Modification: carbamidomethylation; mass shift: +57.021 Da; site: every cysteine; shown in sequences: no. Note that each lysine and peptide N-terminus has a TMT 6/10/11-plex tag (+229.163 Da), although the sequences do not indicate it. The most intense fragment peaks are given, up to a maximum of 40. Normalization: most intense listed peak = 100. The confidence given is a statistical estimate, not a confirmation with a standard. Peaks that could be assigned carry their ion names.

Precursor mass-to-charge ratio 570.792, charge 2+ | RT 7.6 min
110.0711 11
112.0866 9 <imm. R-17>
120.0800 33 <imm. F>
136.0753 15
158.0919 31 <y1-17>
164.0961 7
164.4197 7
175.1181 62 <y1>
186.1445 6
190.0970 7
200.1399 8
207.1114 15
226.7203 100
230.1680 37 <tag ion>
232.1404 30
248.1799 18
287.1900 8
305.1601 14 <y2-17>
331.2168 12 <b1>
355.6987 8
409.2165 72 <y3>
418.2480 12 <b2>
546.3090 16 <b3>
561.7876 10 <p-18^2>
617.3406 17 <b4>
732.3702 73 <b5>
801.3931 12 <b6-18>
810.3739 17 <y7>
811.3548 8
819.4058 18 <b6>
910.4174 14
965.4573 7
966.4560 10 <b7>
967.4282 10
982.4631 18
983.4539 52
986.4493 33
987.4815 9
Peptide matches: {"TSQADSFR": "99%"}
Molecular formula: C45[13C]4H78N13[15N]O17 | Monoisotopic mass: 1139.5774 Da | Observed mass: 1139.569 Da | Residues whose order the peaks leave open: none

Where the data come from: Sample from Arabidopsis thaliana. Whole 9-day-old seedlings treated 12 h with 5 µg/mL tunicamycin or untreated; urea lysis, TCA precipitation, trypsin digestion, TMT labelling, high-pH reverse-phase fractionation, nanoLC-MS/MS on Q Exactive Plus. Sample conditions: material: whole seedlings. Protease: trypsin. For these spectra the fragmentation method was HCD.